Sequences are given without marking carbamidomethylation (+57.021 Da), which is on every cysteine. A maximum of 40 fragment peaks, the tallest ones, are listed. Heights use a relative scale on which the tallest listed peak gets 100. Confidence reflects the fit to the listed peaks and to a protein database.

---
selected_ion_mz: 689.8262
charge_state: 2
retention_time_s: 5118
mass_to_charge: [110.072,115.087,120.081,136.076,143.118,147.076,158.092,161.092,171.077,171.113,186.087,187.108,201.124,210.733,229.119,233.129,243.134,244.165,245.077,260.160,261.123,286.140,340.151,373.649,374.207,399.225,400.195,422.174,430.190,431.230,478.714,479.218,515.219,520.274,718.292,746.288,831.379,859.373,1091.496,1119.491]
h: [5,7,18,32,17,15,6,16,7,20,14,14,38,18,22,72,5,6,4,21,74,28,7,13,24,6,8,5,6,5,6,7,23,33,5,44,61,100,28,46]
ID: GRADDCALPYLGA (99%)
Mods: only the fixed ones
Precursor error: +2.3 ppm
Intensity explained: 54%
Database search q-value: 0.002
Protein's organism: Homo sapiens
Measured neutral mass: 1377.638 Da
Cleavage: one end was not made by the enzyme
Order not fixed by the main ion series: G1-D4, C6-A7, G12-A13
Fragment ions:
859.373 b(8)+
831.379 a(8)+
1119.491 b(10)+
746.288 b(7)+
520.274 y(5)+
136.076 Y immonium
1091.496 a(10)+
374.207 int LPY
515.219 b(5)+
260.160 y(3)+
147.076 y(2)+
373.649 b(7)++
400.195 b(4)+
479.218 b(9)++ iso1
478.714 b(9)++
430.190 b(8)++
718.292 a(7)+
431.230 int PYLG

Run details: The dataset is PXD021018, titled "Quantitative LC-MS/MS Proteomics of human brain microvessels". Taxon: Homo sapiens. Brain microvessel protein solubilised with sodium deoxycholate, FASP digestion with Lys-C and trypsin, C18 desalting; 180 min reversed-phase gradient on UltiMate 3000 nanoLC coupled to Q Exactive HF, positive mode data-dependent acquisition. Conditions of this sample: material: brain microvessels; extract: tryptic peptides (FASP). Proteins were subjected to digestion with trypsin. Precursors were fragmented using HCD; instrument: Q Exactive HF.